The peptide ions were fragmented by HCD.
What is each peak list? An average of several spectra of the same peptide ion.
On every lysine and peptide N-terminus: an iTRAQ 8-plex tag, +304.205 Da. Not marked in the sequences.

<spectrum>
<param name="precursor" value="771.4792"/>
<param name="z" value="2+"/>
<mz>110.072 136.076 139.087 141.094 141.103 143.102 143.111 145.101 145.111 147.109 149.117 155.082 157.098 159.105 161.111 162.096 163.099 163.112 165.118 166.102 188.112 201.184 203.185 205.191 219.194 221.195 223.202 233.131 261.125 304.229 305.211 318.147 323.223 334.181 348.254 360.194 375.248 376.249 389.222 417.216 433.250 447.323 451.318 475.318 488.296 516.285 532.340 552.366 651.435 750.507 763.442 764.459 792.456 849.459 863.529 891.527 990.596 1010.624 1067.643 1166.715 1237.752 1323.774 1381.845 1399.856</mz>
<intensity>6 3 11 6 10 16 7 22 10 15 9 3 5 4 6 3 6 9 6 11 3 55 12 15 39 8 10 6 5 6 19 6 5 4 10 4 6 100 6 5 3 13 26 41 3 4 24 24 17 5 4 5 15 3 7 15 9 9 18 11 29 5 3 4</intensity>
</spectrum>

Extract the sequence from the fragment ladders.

The precursor is at m/z 771.4792, its charge is 2+, and its neutral mass is 1540.944 Da.

From the C-terminus, the y series, with water plus one proton (19.018) as its origin:
y1 451.318: +432.300 = K(+304.21)
y2 552.366: +101.048 = T
y3 651.435: +99.069 = V
y4 750.507: +99.072 = V
y6 1010.624: +260.117 = a gap (could be L/I + M(+15.99), or P + Y, in either order)
y7 1067.643: +57.019 = G
y8 1166.715: +99.072 = V
The whole peptide (MH+) lies 375.24 above the last y ion, matching A with the terminal +304.21

With a proton (1.007) as the starting point, the b ladder from the N-terminus reads:
b1 376.249: +375.242 = A with the terminal +304.21
b2 475.318: +99.069 = V
b3 532.340: +57.022 = G
b5 792.456: +260.116 = a gap (could be L/I + M(+15.99), or P + Y, in either order)
b6 891.527: +99.071 = V
b7 990.596: +99.069 = V
Final b -> MH+ less water: 533.34 = a gap (could be K(+304.21) + T, in either order)

So far the sequence reads AVG(260.116 Da)VVTK, with masses in place of the unread parts.

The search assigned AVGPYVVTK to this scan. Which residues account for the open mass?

260.116 = PY (calculated 260.116)
Calculated mass 1540.944 Da; observed 1540.944 Da.

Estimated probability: 0.99
Peak labels: 376.249 = b1; 475.318 = b2; 451.318 = y1; 552.366 = y2; 532.340 = b3; 305.211 = whole tag; 1067.643 = y7; 651.435 = y3; 891.527 = b6; 792.456 = b5; 447.323 = a2; 1166.715 = y8; 348.254 = a1; 1010.624 = y6; 990.596 = b7; 863.529 = a6; 318.147 = int. GPY; 233.131 = int. PY-CO; 764.459 = a5; 261.125 = int. PY; 417.216 = int. VGPY; 750.507 = y4; 157.098 = int. VG; 360.194 = int. PYV; 155.082 = int. GP; 136.076 = immonium Y